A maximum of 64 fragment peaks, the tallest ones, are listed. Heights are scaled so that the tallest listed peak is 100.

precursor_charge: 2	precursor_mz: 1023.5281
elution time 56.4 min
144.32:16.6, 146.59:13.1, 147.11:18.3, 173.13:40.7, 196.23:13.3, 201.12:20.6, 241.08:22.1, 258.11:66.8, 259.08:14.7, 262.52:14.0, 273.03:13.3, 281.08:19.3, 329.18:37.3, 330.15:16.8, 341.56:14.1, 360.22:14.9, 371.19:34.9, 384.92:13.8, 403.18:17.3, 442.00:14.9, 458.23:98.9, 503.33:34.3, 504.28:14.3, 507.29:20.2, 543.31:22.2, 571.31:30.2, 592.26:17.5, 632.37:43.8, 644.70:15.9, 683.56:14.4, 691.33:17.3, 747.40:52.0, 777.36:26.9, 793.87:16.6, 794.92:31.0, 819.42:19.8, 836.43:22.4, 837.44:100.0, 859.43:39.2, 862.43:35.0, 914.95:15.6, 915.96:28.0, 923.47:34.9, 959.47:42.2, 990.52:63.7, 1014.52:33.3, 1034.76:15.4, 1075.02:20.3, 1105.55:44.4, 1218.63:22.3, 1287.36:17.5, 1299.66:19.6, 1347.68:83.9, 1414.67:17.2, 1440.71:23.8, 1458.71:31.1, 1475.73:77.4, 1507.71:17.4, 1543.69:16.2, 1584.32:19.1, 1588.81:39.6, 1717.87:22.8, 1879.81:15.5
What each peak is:
147.11,y1 +K
503.33,y4 +SLR
632.37,y5 +E
747.40,y6 +D
862.43,y7 +D
990.52,y8 +K
1105.55,y9 +D
1218.63,y10 +L
1347.68,y11 +E
1475.73,y12 +Q
1588.81,y13 +I
794.92,y13^2+
1717.87,y14 +E
859.43,y14^2+
923.47,y15^2+ +Q
201.12,b2 +SL
329.18,b3 +Q
458.23,b4 +E
571.31,b5 +I
1299.66,b11
1414.67,b12 +D
1458.71,y12-NH3
914.95,y15-NH3^2+
173.13,a2
543.31,a5
1014.52,p-H2O^2+
258.11,internal QE
371.19,internal LQE
Candidate: SLQEIQELDKDDESLRK (prob. 0.90)
PTMs: none; Theoretical neutral mass: 2045.0277 Da; Precursor mass error: +6.8 ppm; Share of listed intensity explained: 61%; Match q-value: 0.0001; Species: Sparus aurata; Order not shown by the fragments: S1-L2, S14-R16

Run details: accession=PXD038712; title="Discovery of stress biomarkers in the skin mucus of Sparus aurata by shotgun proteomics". Species sampled: Sparus aurata. Recorded for this sample: material: skin mucus; treatment: hypoxia. Proteins were digested with trypsin. Data were collected on Q Exactive.